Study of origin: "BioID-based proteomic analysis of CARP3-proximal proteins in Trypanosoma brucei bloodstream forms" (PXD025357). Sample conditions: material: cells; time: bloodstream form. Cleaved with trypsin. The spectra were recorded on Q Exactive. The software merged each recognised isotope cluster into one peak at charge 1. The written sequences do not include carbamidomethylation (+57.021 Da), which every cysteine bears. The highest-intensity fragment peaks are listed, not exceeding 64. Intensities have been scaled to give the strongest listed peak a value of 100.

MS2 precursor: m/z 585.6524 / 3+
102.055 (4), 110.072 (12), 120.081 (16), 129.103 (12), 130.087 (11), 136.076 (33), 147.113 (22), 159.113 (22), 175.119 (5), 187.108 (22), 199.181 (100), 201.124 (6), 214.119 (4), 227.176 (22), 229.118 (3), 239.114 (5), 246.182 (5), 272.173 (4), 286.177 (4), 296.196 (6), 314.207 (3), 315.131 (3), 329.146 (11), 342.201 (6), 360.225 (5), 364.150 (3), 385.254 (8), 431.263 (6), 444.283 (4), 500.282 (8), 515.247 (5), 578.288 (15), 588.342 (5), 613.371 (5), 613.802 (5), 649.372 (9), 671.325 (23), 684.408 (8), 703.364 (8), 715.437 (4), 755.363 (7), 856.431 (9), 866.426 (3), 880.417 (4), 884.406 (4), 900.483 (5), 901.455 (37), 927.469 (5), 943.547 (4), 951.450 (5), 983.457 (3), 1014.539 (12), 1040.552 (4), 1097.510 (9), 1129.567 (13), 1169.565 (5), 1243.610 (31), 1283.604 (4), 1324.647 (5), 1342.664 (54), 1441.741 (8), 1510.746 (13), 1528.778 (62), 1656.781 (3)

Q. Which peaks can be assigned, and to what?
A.
147.11: y1
246.18: y2
360.23: y3
431.26: y4
649.37: y6
901.46: y8
1014.54: y9
1129.57: y10
1243.61: y11
1441.74: y13
1528.78: y14
227.18: b2
314.21: b3
129.10: y1-H2O
130.09: y1-NH3
296.20: b3-H2O
199.18: a2
159.11: internal-SV-CO
187.11: internal-SV
201.12: internal-IS
214.12: internal-VN
229.12: internal-DL
286.18: internal-SVV
329.15: internal-VND
110.07: imm(H)
120.08: imm(F)

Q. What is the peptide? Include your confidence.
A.
- LISVVNDLHDAFANVK, probability 99%